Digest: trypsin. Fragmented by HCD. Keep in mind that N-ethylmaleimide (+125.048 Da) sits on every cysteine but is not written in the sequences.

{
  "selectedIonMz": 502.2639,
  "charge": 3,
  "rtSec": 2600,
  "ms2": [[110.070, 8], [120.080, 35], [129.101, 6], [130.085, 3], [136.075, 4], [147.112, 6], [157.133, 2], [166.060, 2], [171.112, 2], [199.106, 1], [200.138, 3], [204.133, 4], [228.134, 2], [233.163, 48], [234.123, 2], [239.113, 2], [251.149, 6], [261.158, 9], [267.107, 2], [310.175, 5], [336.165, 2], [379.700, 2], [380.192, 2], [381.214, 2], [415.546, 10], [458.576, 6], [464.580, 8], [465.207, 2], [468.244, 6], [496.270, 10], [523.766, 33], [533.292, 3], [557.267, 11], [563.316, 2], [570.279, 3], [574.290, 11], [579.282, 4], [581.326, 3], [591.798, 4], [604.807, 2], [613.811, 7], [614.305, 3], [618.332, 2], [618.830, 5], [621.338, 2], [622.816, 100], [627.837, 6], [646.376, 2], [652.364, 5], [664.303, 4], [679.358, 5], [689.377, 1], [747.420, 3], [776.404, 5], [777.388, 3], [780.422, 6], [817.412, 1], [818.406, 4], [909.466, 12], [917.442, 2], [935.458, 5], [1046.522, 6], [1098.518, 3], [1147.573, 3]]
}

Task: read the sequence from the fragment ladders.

The 3+ precursor ion, m/z 502.2639, has neutral mass 1503.770 Da.

Take water plus a proton (19.018) as the start and read the y series from the C-terminus:
y1 147.112: +128.094 = K
y2 310.175: +163.063 = Y
y3 381.214: +71.039 = A
y4 468.244: +87.030 = S
y5 581.326: +113.082 = L/I
y6 652.364: +71.038 = A
y7 780.422: +128.058 = Q
y8 909.466: +129.044 = E
y9 1046.522: +137.056 = H
y10 1147.573: +101.051 = T
End of the y ladder to MH+: 357.20 = a stretch of undetermined residues

Combined: [gap 357.20]THEQALSAYK. These steps give only the mass of each gap. I and L are not distinguished.

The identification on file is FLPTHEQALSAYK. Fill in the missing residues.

357.20: FLP, 357.205 by calculation
Whole peptide: calculated 1503.772 Da, measured 1503.770.

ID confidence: 99%
Peak assignments: y11^2 622.816; a2 233.163; imm. F 120.080; y9^2 523.766; y8 909.466; y10^2 574.290; y11^3 415.546; b2 261.158; imm. H 110.070; y11-H2O^2 613.811; y4 468.244; y7 780.422; y9 1046.522; y1-H2O 129.101; y1 147.112; y2 310.175; y6 652.364; y12^2 679.358; imm. Y 136.075; PTHEQA internal 664.303; y10 1147.573; y11-NH3^2 614.305; y1-NH3 130.085; y5 581.326; y3 381.214; y5-H2O 563.316; HE internal 267.107; TH internal 239.113; PTHE internal 465.207; PTH internal 336.165; PT-CO internal 171.112; PT internal 199.106